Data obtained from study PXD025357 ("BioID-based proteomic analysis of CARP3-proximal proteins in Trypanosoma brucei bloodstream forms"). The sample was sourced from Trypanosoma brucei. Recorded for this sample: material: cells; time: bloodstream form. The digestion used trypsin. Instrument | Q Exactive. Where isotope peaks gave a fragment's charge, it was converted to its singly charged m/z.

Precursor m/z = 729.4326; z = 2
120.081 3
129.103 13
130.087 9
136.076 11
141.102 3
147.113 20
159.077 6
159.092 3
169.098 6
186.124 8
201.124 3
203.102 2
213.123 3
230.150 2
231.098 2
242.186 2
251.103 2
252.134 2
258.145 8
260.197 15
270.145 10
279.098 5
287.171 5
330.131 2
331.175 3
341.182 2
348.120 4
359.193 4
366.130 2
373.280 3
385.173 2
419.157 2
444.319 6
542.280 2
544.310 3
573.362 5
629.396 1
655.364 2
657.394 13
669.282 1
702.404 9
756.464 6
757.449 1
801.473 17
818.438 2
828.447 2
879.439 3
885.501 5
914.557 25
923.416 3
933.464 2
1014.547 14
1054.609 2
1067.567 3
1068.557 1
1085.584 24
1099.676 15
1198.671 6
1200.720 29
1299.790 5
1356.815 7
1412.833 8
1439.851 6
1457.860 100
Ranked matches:
#1 TGVTK[Carbamidomethyl]LVEEALLK, fairly confident
Chemical formula: C65H116N16O21
Theoretical neutral mass: 1456.8501 Da
Precursor error: +0.4 ppm
Explained intensity: 78%
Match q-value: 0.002
Source protein: Variant surface glycoprotein MITAT 1.2 (P26332)
Residues: 298-310
Species: Trypanosoma brucei
Measured neutral mass: 1456.851 Da
Explained peaks: 129.103 y1-H2O; 130.087 y1-NH3; 147.113 y1; 159.077 b2; 201.124 VT internal; 230.150 a3; 242.186 y2-H2O; 258.145 b3; 260.197 y2; 287.171 TK[Carbamidomethyl] internal; 330.131 EEA internal; 341.182 b4-H2O; 359.193 b4; 373.280 y3; 444.319 y4; 544.310 b5; 573.362 y5; 629.396 a6; 657.394 b6; 702.404 y6; 756.464 b7; 801.473 y7; 885.501 b8; 914.557 y8; 1014.547 b9; 1067.567 b10-H2O; 1068.557 b10-NH3; 1085.584 b10; 1099.676 y9; 1198.671 b11; 1200.720 y10; 1299.790 y11; 1356.815 y12; 1457.860 parent